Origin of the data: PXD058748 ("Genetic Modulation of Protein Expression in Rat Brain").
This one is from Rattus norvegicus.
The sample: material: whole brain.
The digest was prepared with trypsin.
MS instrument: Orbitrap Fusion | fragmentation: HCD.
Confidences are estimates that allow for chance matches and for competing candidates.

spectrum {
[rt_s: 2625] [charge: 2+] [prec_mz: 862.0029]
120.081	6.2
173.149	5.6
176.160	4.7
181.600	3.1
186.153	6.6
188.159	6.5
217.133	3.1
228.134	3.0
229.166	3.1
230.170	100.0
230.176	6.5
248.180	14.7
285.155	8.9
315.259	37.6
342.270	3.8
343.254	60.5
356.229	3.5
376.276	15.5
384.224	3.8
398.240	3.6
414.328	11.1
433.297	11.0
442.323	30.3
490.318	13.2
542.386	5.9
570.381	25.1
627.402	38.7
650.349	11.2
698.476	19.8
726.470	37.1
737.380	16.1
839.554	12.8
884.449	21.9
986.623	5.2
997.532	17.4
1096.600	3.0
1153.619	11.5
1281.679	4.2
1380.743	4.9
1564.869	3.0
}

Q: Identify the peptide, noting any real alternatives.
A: [TMT6plex]-LVQGVIFSC[Carbamidomethyl]GGK[TMT6plex]
Confidence: very strong, 99%

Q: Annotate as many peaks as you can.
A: 230.170 -> tag ion, 343.254 -> b1, 627.402 -> b4, 315.259 -> a1, 726.470 -> b5, 442.323 -> b2, 570.381 -> b3, 884.449 -> y6, 698.476 -> a5, 997.532 -> y7, 737.380 -> y5, 376.276 -> y1, 490.318 -> y3, 839.554 -> b6, 1153.619 -> y9, 650.349 -> y4, 414.328 -> a2, 433.297 -> y2, 285.155 -> internal-VQG, 120.081 -> imm F, 542.386 -> a3, 986.623 -> b7, 1380.743 -> y11, 1281.679 -> y10, 384.224 -> internal-VQGV, 398.240 -> internal-QGVI, 1096.600 -> y8, 228.134 -> internal-VQ

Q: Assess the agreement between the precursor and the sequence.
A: From the calculated m/z, 862.0025, an error of +0.5 ppm follows.

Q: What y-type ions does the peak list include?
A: y1, y2, y3, y4, y5, y6, y7, y8, y9, y10 and y11.

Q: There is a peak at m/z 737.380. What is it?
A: The ion at m/z 737.380 is y5, corresponding to the last 5 residues (SCGGK), charge 1+.

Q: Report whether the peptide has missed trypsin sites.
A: No missed cleavages.